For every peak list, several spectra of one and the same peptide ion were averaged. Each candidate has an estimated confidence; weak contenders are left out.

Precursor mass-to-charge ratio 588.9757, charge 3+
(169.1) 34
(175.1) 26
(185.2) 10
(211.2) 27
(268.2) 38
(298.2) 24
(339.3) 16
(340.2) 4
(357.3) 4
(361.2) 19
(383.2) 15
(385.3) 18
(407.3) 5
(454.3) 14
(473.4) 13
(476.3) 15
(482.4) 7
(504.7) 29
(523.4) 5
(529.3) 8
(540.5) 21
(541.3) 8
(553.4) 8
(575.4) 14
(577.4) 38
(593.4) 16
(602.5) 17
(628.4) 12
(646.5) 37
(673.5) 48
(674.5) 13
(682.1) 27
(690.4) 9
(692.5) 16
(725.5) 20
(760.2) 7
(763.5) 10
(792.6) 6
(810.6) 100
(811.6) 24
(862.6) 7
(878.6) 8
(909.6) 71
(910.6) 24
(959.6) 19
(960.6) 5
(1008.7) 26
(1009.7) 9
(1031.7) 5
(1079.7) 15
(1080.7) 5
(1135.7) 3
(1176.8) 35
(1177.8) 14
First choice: EVSSADPAVVHAEALAAK
How sure: near certain, 99%
Modifications: none; Calculated monoisotopic mass: 1763.9054 Da; Share of listed intensity explained: 61%; Backbone bonds with an ion: 11 of 17
Fragment annotation: 211.2 = b2-H2O; 298.2 = b3-H2O; 385.3 = b4-H2O or y4-NH3; 473.4 = y5; 504.7 = y10++; 540.5 = y11++; 602.5 = y6; 646.5 = y13++; 673.5 = y7; 674.5 = y7 isotope; 682.1 = y14++; 725.5 = y15++; 792.6 = y8-H2O; 810.6 = y8; 811.6 = y8 isotope; 909.6 = y9; 910.6 = y9 isotope; 1008.7 = y10; 1009.7 = y10 isotope; 1079.7 = y11; 1080.7 = y11 isotope; 1135.7 = a12; 1176.8 = y12; 1177.8 = y12 isotope

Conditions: Species: Zea mays. Fragmentation = HCD. Expect fragment mass errors of up to 0.5 m/z.